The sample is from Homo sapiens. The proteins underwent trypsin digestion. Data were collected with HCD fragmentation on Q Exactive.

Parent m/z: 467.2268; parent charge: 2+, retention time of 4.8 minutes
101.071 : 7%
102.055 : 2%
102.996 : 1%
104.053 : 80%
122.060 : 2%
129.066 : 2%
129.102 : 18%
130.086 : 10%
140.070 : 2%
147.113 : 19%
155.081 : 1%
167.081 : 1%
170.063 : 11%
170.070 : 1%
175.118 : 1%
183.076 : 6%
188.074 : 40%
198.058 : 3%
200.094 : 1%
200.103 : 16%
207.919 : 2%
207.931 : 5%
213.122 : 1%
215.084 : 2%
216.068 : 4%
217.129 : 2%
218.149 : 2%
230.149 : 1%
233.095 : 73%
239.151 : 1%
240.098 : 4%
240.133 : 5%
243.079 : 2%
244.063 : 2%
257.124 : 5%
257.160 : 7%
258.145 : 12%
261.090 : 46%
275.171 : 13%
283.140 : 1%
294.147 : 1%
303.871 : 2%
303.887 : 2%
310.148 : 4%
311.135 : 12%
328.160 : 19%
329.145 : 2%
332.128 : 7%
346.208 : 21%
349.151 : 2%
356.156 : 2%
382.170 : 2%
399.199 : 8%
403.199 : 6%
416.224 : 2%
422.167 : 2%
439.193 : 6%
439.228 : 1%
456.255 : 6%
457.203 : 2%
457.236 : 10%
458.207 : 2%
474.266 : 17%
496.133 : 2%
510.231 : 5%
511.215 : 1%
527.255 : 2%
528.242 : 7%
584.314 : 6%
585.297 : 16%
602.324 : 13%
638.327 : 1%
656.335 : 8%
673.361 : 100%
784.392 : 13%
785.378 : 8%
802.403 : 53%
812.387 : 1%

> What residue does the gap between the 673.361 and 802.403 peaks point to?
Between the peaks lies a gap of 129.042, matching glutamate (E), for which the residue mass is 129.043.

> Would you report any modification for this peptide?
No modifications to list.

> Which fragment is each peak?
y1 +K (147.113), y2 +Q (275.171), y3 +A (346.208), y4 +Q (474.266), y5 +Q (602.324), y6 +A (673.361), y7 +E (802.403), b2 +ME (261.090), b3 +A (332.128), y1-H2O (129.102), y1-NH3 (130.086), y2-H2O (257.160), y2-NH3 (258.145), y4-H2O (456.255), y4-NH3 (457.236), y5-NH3 (585.297), y6-NH3 (656.335), y7-H2O (784.392), y7-NH3 (785.378), b2-H2O (243.079), a2 (233.095), internal AQ (200.103), internal QQ (257.124), internal EAQ-H2O (311.135), internal AQQ (328.160), internal EAQ (329.145), internal AQQA (399.199), internal EAQQ (457.203), imm. Q (101.071), imm. E (102.055), imm. M (104.053)

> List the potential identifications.
MEAQQAQK - 0.99

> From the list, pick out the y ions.
y1, y2, y3, y4, y5, y6 and y7.